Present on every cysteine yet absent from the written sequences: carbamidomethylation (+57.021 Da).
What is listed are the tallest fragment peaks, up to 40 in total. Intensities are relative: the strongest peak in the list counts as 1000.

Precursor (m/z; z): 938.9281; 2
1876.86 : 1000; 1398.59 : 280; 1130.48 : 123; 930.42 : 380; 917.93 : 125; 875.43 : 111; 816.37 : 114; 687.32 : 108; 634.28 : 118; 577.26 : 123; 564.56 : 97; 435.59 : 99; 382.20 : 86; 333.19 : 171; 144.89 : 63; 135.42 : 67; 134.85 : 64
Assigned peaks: y2 +WK 333.19, y4 +DE 577.26, y5 +G 634.28, y7 +QL 875.43, b6 687.32, b7 +E 816.37, b10 +ADQ 1130.48, b13-NH3 1398.59, parent-NH3++ 930.42, parent 1876.86
Call: [+43.0058]-RMGAEVEADQLGDEWK
Confidence: 35%
Neutral mass: 1875.842 Da

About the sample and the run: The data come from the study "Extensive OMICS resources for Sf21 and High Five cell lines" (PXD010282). The study covers Spodoptera frugiperda and Trichoplusia ni. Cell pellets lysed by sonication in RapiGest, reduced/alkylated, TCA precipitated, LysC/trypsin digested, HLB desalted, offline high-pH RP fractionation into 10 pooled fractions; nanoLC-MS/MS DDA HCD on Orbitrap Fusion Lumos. Sample conditions: strain: High Five; material: cells; extract: tryptic peptides, high pH reversed-phase prefractionated; method: MaxQuant Andromeda peak list, HCD FTMS. Digest: trypsin. These are deconvoluted peaks, so an ion of higher charge, the precursor included, can appear at its 1+ m/z.